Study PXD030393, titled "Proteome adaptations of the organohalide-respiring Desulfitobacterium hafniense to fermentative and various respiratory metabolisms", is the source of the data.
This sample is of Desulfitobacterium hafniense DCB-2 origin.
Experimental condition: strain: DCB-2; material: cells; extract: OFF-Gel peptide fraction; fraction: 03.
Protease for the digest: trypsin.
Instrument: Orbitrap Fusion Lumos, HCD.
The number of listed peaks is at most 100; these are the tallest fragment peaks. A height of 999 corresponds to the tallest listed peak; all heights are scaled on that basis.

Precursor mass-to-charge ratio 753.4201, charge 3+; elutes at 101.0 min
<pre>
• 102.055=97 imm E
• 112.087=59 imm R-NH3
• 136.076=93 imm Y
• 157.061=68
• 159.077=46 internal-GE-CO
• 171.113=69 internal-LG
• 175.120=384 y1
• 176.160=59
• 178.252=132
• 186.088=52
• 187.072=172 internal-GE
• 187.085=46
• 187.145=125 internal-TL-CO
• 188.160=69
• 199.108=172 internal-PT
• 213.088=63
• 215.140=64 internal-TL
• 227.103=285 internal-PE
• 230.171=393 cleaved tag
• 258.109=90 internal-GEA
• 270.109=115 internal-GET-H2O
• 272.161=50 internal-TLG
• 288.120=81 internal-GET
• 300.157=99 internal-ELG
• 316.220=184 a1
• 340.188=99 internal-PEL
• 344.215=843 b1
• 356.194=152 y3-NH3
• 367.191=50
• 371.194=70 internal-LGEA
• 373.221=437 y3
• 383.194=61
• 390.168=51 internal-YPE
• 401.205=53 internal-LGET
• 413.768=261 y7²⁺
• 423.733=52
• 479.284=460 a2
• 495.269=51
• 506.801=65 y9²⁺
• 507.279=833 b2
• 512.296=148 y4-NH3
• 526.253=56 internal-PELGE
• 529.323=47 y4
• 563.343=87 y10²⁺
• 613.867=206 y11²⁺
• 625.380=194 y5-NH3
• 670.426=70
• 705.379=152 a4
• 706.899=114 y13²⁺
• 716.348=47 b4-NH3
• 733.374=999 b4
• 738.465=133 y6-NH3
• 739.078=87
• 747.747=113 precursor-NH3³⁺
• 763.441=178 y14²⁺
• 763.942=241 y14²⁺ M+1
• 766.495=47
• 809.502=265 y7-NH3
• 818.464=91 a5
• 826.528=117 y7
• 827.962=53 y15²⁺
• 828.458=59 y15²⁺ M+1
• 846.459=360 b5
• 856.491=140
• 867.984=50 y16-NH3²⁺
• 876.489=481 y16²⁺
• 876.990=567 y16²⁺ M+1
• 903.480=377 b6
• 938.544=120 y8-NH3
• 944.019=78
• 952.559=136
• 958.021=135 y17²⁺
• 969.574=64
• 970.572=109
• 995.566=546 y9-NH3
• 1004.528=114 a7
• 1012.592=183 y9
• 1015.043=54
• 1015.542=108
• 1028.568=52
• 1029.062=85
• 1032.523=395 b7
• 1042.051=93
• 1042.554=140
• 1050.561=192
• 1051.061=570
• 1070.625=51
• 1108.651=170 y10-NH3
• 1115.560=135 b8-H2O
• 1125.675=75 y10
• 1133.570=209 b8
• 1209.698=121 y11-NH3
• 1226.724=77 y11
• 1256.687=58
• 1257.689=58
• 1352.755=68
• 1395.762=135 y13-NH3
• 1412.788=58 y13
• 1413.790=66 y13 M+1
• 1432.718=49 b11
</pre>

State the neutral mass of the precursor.
M = (m/z − 1.00728) × 3 = 2257.238 Da.

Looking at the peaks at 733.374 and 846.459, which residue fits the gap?
Between the peaks lies a gap of 113.085, matching leucine or isoleucine (L/I), for which the residue mass is 113.084.

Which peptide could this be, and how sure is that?
(tmt)-NYPELGETLGEALIRPTR
Match confidence: near certain
Not ruled out: n/a

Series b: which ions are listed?
b1, b2, b4, b5, b6, b7, b8 and b11.

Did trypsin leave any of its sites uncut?
Zero missed sites.

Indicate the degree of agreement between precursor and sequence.
By calculation the m/z is 753.4163, which means an error of +5.1 ppm.

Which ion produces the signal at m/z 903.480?
mz=903.480; ion=b6; description=the first 6 residues (NYPELG), charge 1+